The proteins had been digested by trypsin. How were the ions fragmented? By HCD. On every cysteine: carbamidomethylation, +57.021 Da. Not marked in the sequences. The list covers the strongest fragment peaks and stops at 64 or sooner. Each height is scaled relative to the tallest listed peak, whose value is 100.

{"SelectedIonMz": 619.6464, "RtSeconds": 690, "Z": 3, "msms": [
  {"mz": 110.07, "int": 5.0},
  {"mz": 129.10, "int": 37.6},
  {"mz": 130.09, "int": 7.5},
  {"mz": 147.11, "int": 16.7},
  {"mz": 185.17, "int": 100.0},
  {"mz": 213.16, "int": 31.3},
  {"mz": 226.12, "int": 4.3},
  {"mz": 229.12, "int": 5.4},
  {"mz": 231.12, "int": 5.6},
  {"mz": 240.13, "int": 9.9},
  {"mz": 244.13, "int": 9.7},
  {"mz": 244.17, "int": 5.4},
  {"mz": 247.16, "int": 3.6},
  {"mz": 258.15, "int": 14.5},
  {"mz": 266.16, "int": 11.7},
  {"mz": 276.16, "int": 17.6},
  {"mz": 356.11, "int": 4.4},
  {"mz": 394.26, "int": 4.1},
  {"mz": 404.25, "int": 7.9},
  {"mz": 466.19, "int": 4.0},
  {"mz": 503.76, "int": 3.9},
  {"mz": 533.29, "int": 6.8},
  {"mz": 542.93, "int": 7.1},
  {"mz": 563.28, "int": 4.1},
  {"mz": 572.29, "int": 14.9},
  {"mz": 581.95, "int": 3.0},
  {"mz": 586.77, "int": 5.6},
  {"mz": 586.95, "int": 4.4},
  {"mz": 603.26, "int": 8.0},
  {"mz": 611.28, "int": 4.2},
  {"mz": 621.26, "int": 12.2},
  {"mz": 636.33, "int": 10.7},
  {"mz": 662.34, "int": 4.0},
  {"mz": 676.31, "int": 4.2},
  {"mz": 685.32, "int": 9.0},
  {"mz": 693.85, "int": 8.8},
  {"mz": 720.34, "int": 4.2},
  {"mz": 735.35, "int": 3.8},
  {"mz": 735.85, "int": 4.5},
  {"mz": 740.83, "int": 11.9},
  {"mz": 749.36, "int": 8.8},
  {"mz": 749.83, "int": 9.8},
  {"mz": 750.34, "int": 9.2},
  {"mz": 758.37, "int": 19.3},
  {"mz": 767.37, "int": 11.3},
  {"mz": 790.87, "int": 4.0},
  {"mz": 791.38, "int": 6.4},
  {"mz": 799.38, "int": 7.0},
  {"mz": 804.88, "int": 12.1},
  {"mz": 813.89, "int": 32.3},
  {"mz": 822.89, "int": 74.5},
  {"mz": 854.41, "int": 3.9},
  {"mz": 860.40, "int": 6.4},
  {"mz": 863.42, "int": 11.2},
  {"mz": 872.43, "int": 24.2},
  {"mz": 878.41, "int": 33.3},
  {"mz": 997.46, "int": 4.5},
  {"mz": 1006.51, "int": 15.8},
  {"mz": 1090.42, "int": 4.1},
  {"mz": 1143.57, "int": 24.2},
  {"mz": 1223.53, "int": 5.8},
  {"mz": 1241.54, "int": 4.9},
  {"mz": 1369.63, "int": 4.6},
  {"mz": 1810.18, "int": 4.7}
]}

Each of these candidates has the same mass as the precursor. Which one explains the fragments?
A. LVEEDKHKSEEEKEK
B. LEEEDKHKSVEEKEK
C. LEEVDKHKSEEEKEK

LVEEDKHKSEEEKEK, candidate A. The number of matched b and y ions is 17 for A, 7 for B and 14 for C.

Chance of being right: 99%
Labelled peaks: 147.11 [y1], 276.16 [y2], 404.25 [y3], 533.29 [y4], 662.34 [y5], 791.38 [y6], 878.41 [y7], 1006.51 [y8], 503.76 [y8++], 1143.57 [y9], 572.29 [y9++], 636.33 [y10++], 693.85 [y11++], 758.37 [y12++], 822.89 [y13++], 872.43 [y14++], 581.95 [y14+++], 213.16 [b2], 129.10 [y1-H2O], 130.09 [y1-NH3], 258.15 [y2-H2O], 860.40 [y7-H2O], 563.28 [y9-H2O++], 749.36 [y12-H2O++], 813.89 [y13-H2O++], 863.42 [y14-H2O++], 185.17 [a2], 229.12 [int(VE)], 244.13 [int(DK)], 266.16 [int(KH)], 394.26 [int(KHK)], 110.07 [imm. H]